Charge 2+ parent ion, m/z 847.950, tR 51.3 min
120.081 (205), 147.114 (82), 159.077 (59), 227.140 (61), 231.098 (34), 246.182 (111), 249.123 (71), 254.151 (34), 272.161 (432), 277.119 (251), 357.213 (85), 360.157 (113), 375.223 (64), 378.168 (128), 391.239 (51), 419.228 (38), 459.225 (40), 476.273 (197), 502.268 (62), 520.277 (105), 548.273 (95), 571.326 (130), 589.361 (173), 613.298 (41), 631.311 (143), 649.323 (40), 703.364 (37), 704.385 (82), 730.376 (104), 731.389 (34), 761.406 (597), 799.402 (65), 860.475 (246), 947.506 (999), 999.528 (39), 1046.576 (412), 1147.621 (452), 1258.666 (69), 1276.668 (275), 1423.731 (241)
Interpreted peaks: y1+ 147.114, y2+ 246.182, y3+ 375.223, y4+ 476.273, y5+ 589.361, y6+ 704.385, y7+ 761.406, y8+ 860.475, y9+ 947.506, y10+ 1046.576, y11+ 1147.621, y12+ 1276.668, y13+ 1423.731, b2+ 159.077, b3+ 272.161, b4+ 419.228, b5+ 548.273, b6+ 649.323, y3-H2O+ 357.213, y12-H2O+ 1258.666, y13-H2O++ 703.364, b3-H2O+ 254.151, b6-H2O+ 631.311, b7-H2O+ 730.376, a5+ 520.277, internal ET 231.098, internal FE-CO 249.123, internal FE 277.119, internal FET-H2O 360.157, internal FET 378.168, immonium F 120.081
Sequence: TGIFETVSVGDLTEVK
How sure: high, 99%
Other possibilities: none
Modified residues: none | Explained intensity: 92% | From protein: DDB1- and CUL4-associated factor 15 (DCAF15, Q66K64) | Position in protein: 525-540 | Protein's organism: Homo sapiens | Neutral mass: 1693.885 Da | Order taken from the database: T1-G2

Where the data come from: Taxonomy: Homo sapiens. Fragmentation = HCD.